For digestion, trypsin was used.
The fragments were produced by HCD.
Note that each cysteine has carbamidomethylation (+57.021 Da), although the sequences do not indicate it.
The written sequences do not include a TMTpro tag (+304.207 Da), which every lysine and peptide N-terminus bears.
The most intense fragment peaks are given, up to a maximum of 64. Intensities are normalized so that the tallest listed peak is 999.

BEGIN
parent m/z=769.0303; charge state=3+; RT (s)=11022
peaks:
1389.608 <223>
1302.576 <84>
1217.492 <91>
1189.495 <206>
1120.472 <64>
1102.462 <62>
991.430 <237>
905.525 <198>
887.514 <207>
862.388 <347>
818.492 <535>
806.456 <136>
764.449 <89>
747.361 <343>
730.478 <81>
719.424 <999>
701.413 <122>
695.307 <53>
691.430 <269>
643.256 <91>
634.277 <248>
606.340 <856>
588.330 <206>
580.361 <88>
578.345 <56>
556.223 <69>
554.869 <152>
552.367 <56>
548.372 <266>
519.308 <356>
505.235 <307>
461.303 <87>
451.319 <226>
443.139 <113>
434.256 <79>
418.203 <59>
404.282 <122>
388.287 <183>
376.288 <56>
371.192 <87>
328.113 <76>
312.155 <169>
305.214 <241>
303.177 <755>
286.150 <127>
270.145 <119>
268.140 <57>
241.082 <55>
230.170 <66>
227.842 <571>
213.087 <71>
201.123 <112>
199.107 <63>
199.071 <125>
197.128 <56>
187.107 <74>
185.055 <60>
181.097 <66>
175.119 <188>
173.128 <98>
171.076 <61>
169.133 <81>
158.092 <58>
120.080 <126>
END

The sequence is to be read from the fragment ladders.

The precursor is at m/z 769.0303, its charge is 3+, and its neutral mass is 2304.069 Da.

We read the y series from the C-terminus, starting from water plus a proton (19.018):
y1 175.119: +156.101 = R
y2 303.177: +128.058 = Q
y3 418.203: +115.026 = D
y4 505.235: +87.032 = S
y5 634.277: +129.042 = E
y6 747.361: +113.084 = L/I
y7 862.388: +115.027 = D
y8 991.430: +129.042 = E
y9 1120.472: +129.042 = E
Mass difference, last y ion to MH+: 1184.60 = residues not identified by this step

Beginning at a proton (1.007), read the b ions from the N-terminus:
b1 404.282: +403.275 = V with the terminal +304.21
b2 519.308: +115.026 = D
b3 606.340: +87.032 = S
b4 719.424: +113.084 = L/I
b5 818.492: +99.068 = V
b6 905.525: +87.033 = S

Across the two ladders, b 905.525 to the complement of y 1120.472: 280.09 = residues not identified by this step

Partial sequence: VDSLVS{280.09}EEDLESDQR. L = Leu or Ile.

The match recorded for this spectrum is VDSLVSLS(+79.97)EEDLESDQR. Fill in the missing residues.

280.09 = LS(+79.97) (calculated 280.082)
Its calculated mass is 2304.069 Da, and the precursor gives 2304.069.

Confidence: very high, 99%
Identified fragments:
* 719.42 = b4
* 606.34 = b3
* 303.18 = y2
* 818.49 = b5
* 519.31 = b2
* 862.39 = y7
* 747.36 = y6
* 505.24 = y4
* 691.43 = a4
* 634.28 = y5
* 305.21 = whole tag
* 991.43 = y8
* 1389.61 = y12-H3PO4
* 887.51 = b6-H2O
* 588.33 = b3-H2O
* 1189.50 = y10-H3PO4
* 905.53 = b6
* 175.12 = y1
* 286.15 = y2-NH3
* 404.28 = b1
* 701.41 = b4-H2O
* 201.12 = internal-SL
* 173.13 = internal-SL-CO
* 1302.58 = y11-H3PO4
* 187.11 = internal-VS
* 1120.47 = y9
* 1102.46 = y9-H2O
* 418.20 = y3
* 158.09 = y1-NH3
* 578.35 = a3
* 376.29 = a1
* 695.31 = y12-H3PO4++